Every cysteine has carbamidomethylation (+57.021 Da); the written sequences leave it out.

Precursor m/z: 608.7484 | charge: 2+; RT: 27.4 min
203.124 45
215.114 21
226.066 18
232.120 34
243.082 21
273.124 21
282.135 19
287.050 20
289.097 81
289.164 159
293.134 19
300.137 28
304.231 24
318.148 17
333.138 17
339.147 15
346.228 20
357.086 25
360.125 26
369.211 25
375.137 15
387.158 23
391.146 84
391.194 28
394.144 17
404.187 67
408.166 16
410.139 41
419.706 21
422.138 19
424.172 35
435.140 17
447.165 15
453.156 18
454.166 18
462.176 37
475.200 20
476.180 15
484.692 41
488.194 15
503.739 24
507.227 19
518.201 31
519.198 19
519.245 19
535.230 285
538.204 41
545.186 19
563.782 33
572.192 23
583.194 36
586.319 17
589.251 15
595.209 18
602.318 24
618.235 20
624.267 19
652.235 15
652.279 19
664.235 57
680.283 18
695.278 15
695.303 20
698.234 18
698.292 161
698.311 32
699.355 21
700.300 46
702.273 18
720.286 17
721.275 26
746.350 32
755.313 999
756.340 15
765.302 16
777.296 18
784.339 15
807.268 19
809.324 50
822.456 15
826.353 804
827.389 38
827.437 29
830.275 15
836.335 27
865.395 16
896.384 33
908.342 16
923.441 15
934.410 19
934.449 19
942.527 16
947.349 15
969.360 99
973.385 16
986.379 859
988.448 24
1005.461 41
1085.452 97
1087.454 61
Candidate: MVCAGYMDGGR
Confidence in the match: 99%
Monoisotopic mass: 1215.4835 Da; Precursor error: -1.0 ppm; Observed mass: 1215.482 Da; Order not fixed by the main ion series: G9-R11
Peaks accounted for: 289.164 y3, 404.187 y4, 535.230 y5, 698.292 y6, 755.313 y7, 826.353 y8, 986.379 y9, 1085.452 y10, 391.146 b3, 462.176 b4, 519.198 b5, 215.114 y2-NH3, 387.158 y4-NH3, 518.201 y5-NH3, 680.283 y6-H2O, 809.324 y8-NH3, 969.360 y9-NH3, 484.692 y9-H2O++, 203.124 a2, 289.097 int CAG, 410.139 int YMD

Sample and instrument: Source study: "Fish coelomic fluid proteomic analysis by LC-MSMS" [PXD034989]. Proteins were digested with trypsin. The data come from timsTOF Pro.